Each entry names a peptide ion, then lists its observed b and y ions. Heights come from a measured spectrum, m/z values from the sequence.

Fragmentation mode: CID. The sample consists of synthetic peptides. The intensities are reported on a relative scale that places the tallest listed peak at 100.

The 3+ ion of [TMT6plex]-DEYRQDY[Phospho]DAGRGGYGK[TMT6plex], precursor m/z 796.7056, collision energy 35
345.1971 13 b1
376.2757 2 y1
433.2972 3 y2
462.2667 3 y7^2
474.2397 6 b2
497.7852 100 y8^2
518.7485 5 b6^2
596.3605 5 y3
637.3031 15 b3
640.2633 1 b7^2
653.3820 4 y4
676.8135 46 y10^2
697.7768 4 b8^2
710.4034 14 y5
733.2953 2 b9^2
734.3270 3 y11^2
761.8061 2 b10^2
839.8566 3 b11^2
868.3674 2 b12^2
876.4068 2 y13^2
896.8781 2 b13^2
921.4628 2 b5
957.9385 9 y14^2
978.4098 3 b14^2
994.5632 5 y8
1022.4598 8 y15^2
1036.4897 23 b6
1279.5194 2 b7
1352.6198 3 y10
1394.5463 15 b8

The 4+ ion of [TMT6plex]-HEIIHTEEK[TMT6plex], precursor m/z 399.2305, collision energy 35
184.1182 24 b1^2
188.6415 1 y1^2
248.6395 24 b2^2
253.1628 1 y2^2
287.1711 9 b5^3
291.4940 25 y5^3
305.1815 25 b3^2
317.6841 3 y3^2
320.8537 25 b6^3
329.1887 3 y6^3
361.7236 7 b4^2
363.8679 82 b7^3
367.2291 75 b1
368.2079 34 y4^2
376.2757 71 y1
406.8820 25 b8^3
409.8976 3 y8^3
430.2530 34 b5^2
436.7374 16 y5^2
480.7769 11 b6^2
493.2794 22 y6^2
496.2717 22 b2
505.3183 100 y2
545.2982 9 b7^2
549.8215 28 y7^2
609.3558 7 b3
614.3428 16 y8^2
634.3609 12 y3
722.4398 22 b4
735.4086 6 y4

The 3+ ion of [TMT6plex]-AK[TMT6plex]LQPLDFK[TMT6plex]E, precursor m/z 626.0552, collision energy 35
301.2073 2 b1
329.7362 12 b2^2
386.2783 31 b3^2
450.3076 100 b4^2
489.2789 8 y6^2
498.8340 8 b5^2
505.3183 11 y2
555.3760 14 b6^2
612.8895 46 b7^2
652.3867 46 y3
658.4652 3 b2
686.4236 3 b8^2
767.4137 26 y4
771.5493 6 b3
788.4792 8 y9^2
880.4977 6 y5
899.6078 17 b4
977.5505 54 y6
1105.6091 1 y7
1109.7446 1 b6
1218.6931 2 y8
1224.7716 2 b7

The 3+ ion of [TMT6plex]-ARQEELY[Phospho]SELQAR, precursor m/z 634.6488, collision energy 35
229.1579 6 b2^2
244.1530 2 y4^2
246.1561 9 y2
293.1871 9 b3^2
301.2073 4 b1
352.1903 3 y6^2
357.7084 68 b4^2
374.2146 15 y3
422.2297 100 b5^2
457.3084 8 b2
473.7051 8 y7^2
478.7718 39 b6^2
487.2987 48 y4
530.2472 12 y8^2
585.3670 63 b3
594.7684 62 y9^2
600.2866 35 b7^2
616.3413 45 y5
643.8026 11 b8^2
659.2897 9 y10^2
703.3734 44 y6
708.3239 87 b9^2
714.4096 7 b4
723.3190 2 y11^2
764.8660 46 b10^2
801.3696 10 y12^2
828.8952 56 b11^2
843.4522 8 b5
864.4138 23 b12^2
946.4030 39 y7
956.5363 4 b6
1059.4871 33 y8
1188.5297 3 y9
1199.5659 2 b7
1317.5723 1 y10
1415.6405 1 b9
1528.7246 1 b10

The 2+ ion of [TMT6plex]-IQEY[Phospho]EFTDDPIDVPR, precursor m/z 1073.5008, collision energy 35
343.2543 4 b1
371.2401 15 y3
463.7325 2 y8^2
471.3128 3 b2
486.2671 3 y4
587.7906 2 y10^2
600.3555 3 b3
696.4039 100 y6
811.4308 25 y7
843.3851 4 b4
902.3773 2 y14^2
926.4578 6 y8
972.4277 7 b5
1027.5055 18 y9
1119.4961 7 b6
1174.5739 4 y10
1220.5438 3 b7
1303.6165 2 y11
1335.5707 32 b8
1450.5977 84 b9
1546.6461 2 y12
1660.7345 2 b11
1775.7615 14 b12
1874.8298 4 b13
1971.8826 2 b14

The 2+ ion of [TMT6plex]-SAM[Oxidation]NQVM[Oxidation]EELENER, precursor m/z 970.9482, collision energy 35
418.2045 60 y3
547.2471 20 y4
660.3311 100 y5
777.3763 40 b5
789.3737 80 y6
812.8507 40 y13^2
876.4446 60 b6
918.4163 60 y7
1023.4800 20 b7
1065.4517 40 y8
1152.5227 40 b8
1164.5201 20 y9
1281.5653 60 b9
1394.6493 20 b10
1523.6919 40 b11
1624.6941 20 y13
1766.7775 40 b13

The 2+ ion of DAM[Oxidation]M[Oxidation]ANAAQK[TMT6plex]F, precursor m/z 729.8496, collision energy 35
334.1067 4 b3
481.1421 5 b4
489.7821 2 y7^2
523.3442 27 y2
552.1793 14 b5
563.2999 3 y8^2
636.8176 21 y9^2
647.3101 100 b10^2
651.4027 29 y3
666.2222 14 b6
672.3361 3 y10^2
722.4398 25 y4
737.2593 6 b7
793.4769 19 y5
808.2964 11 b8
907.5199 27 y6
936.3550 10 b9
978.5570 9 y7
1125.5924 6 y8

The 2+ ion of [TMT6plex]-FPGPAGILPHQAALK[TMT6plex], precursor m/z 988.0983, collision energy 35
376.2757 17 y1
377.2386 18 b1
474.2914 1 b2
489.3598 8 y2
497.3058 2 y7^2
531.3129 3 b3
560.3969 7 y3
628.3656 2 b4
631.4340 9 y4
672.8849 2 b11^2
699.4027 5 b5
708.4035 4 b12^2
722.9455 5 y12^2
743.9221 7 b13^2
751.4562 2 y13^2
756.4242 5 b6
759.4926 7 y5
799.9826 100 y14^2
869.5082 20 b7
896.5515 6 y6
993.6043 28 y7
1106.6884 15 y8
1216.7040 5 b10
1219.7725 2 y9
1276.7938 7 y10
1344.7626 5 b11
1415.7997 4 b12
1444.8838 5 y12
1486.8368 4 b13
1501.9053 3 y13
1598.9580 35 y14
1599.9209 28 b14

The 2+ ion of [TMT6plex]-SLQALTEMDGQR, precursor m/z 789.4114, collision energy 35
303.1775 2 y2
317.2022 11 b1
360.1990 80 y3
430.2863 10 b2
475.2259 2 y4
558.3448 33 b3
606.2664 22 y5
629.3820 29 b4
631.3139 1 y11^2
735.3090 8 y6
742.4661 31 b5
836.3567 18 y7
843.5137 15 b6
949.4407 16 y8
972.5563 27 b7
1020.4778 22 y9
1103.5968 11 b8
1148.5365 15 y10
1218.6238 100 b9
1261.6205 12 y11
1275.6453 3 b10
1403.7039 9 b11

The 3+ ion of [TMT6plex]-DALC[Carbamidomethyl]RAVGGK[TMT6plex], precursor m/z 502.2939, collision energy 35
217.1522 2 y2^2
245.6630 3 y3^2
295.1972 2 y4^2
345.1971 39 b1
376.2757 14 y1
408.7663 21 y6^2
416.2343 15 b2
423.2287 75 b5^2
433.2972 26 y2
458.7473 14 b6^2
488.7816 21 y7^2
490.3187 100 y3
508.2814 2 b7^2
529.3184 36 b3
536.7922 3 b8^2
545.3237 9 y8^2
565.3029 6 b9^2
580.8422 72 y9^2
589.3871 33 y4
660.4242 38 y5
689.3490 14 b4
845.4501 3 b5
1015.5556 1 b7

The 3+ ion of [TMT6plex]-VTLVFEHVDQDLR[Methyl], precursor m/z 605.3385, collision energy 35
189.1346 1 y1
302.2187 36 y2
448.7329 4 y7^2
513.2542 2 y8^2
528.3080 19 b7^2
543.3704 3 b3
545.3042 4 y4
577.8422 9 b8^2
586.7884 3 y9^2
635.3557 10 b9^2
636.3226 2 y10^2
642.4388 8 b4
660.3311 13 y5
699.3849 3 b10^2
743.3884 1 y12^2
756.8984 100 b11^2
759.3995 11 y6
789.5072 5 b5
813.4404 2 b12^2
896.4584 3 y7
918.5498 13 b6
1055.6086 1 b7